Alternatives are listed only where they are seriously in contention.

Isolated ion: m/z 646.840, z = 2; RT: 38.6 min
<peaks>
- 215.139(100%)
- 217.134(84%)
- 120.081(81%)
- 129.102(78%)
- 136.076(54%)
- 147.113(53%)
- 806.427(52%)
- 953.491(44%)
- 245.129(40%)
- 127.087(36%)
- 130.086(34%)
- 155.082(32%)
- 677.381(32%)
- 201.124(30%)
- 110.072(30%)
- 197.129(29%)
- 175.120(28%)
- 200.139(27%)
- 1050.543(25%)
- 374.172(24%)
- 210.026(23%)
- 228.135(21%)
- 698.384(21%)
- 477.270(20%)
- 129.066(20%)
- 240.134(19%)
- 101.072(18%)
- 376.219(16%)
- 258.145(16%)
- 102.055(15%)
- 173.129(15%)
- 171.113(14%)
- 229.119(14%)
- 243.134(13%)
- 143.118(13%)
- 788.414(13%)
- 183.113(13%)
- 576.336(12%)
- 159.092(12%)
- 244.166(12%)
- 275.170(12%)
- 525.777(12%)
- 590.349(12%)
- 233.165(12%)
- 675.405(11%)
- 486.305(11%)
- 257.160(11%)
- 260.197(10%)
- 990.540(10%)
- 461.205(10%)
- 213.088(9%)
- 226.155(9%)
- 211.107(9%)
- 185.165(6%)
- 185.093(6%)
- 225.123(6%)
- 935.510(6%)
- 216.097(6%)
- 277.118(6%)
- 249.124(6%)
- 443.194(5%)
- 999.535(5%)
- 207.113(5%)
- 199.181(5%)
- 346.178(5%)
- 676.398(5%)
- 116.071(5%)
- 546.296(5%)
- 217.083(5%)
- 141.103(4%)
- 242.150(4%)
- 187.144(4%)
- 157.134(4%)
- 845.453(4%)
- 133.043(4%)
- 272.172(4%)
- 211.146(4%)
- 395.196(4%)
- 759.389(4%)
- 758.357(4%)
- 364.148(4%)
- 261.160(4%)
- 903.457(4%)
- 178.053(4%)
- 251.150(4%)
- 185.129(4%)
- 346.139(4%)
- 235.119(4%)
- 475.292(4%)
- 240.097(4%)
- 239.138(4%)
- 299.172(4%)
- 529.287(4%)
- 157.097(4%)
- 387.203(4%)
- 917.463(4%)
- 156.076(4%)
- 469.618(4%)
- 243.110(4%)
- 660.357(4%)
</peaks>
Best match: EIPFESLTTQK - 0.99
Theoretical neutral mass: 1291.6660 Da | Explained intensity: 45% | Source protein: Stabilizer of axonemal microtubules 1 (SAXO1, Q8IYX7) | Protein positions: 231-241 | Order taken from the database: E1-I2
Interpreted peaks: 215.139 [a2], 120.081 [F immonium], 129.102 [y1-H2O], 147.113 [y1], 806.427 [y7], 953.491 [y8], 130.086 [y1-NH3], 677.381 [y6], 1050.543 [y9], 374.172 [PFE internal], 477.270 [y4], 101.072 [Q immonium], 376.219 [y3], 258.145 [y2-NH3], 102.055 [a1], 243.134 [b2], 788.414 [y7-H2O], 275.170 [y2], 525.777 [y9++], 590.349 [y5], 257.160 [y2-H2O], 461.205 [PFES internal], 225.123 [b2-H2O], 395.196 [y7-NH3++], 364.148 [FES internal], 346.139 [FES-H2O internal], 917.463 [b8], 660.357 [y6-NH3]

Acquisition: The sample under study is from Homo sapiens. Conditions of this sample: material: ejaculated spermatozoa. The technique used to fragment the peptides was HCD.